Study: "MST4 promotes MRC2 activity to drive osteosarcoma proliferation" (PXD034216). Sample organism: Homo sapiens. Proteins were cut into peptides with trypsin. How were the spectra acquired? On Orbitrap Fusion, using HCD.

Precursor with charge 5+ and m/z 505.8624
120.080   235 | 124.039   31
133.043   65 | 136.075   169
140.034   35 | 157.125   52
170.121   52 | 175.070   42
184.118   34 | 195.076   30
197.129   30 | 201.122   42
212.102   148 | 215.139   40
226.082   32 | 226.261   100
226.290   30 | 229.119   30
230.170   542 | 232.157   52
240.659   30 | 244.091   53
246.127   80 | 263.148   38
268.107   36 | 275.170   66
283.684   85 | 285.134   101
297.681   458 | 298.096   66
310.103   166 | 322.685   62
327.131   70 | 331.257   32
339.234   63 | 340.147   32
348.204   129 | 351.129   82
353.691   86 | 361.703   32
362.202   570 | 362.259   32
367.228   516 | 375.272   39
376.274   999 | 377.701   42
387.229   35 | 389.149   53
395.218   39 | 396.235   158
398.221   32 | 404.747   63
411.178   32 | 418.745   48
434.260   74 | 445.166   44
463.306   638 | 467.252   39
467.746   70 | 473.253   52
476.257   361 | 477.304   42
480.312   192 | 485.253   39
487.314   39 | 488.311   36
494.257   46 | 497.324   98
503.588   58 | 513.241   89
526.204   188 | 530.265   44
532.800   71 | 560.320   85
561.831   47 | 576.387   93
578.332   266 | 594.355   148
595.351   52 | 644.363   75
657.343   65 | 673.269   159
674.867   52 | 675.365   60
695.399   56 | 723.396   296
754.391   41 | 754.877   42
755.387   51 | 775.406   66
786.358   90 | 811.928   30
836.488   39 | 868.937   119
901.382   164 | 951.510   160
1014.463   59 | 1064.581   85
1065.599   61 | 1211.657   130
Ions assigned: 376.274 = y1 +K[+229.1629] | 463.306 = y2 +S | 232.157 = y2^2+ | 578.332 = y3 +D | 395.218 = y5^2+ +PN | 367.228 = b1 +[+229.1629]-H | 184.118 = b1^2+ | 480.312 = b2 +L | 240.659 = b2^2+ | 594.355 = b3 +N | 297.681 = b3^2+ | 723.396 = b4 +E | 362.202 = b4^2+ | 836.488 = b5 +I | 418.745 = b5^2+ | 951.510 = b6 +D | 476.257 = b6^2+ | 1064.581 = b7 +L | 532.800 = b7^2+ | 1211.657 = b8 +F | 674.867 = b9^2+ +H | 754.877 = b10^2+ +C[+57.0215] | 503.588 = b10^3+ | 868.937 = b12^2+ +ID | 560.320 = y3-H2O | 353.691 = b4-NH3^2+ | 467.252 = b6-H2O^2+ | 467.746 = b6-NH3^2+ | 339.234 = a1 | 695.399 = a4 | 201.122 = int. ID-CO | 212.102 = int. PN | 226.082 = int. NE-H2O | 229.119 = int. ID | 244.091 = int. NE | 285.134 = int. FH | 298.096 = int. HC[+57.0215] | 327.131 = int. DPN | 389.149 = int. C[+57.0215]ID | 398.221 = int. LFH | 411.178 = int. HC[+57.0215]I | 445.166 = int. FHC[+57.0215] | 513.241 = int. DLFH | 526.204 = int. HC[+57.0215]ID | 120.080 = immonium F | 133.043 = immonium C(cam) | 230.170 = tag ion | 675.365 = b9^2+ iso1
What it could be:
  [+229.1629]-HLNEIDLFHC[+57.0215]IDPNDSK[+229.1629] [0.99]
PTMs: a TMT 6/10/11-plex tag on the N-terminus, carbamidomethylation on C10 and a TMT 6/10/11-plex tag on K17
Chemical formula: C105[13C]8H175N27[15N]2O34S
Matched intensity: 70%
Taxon: Homo sapiens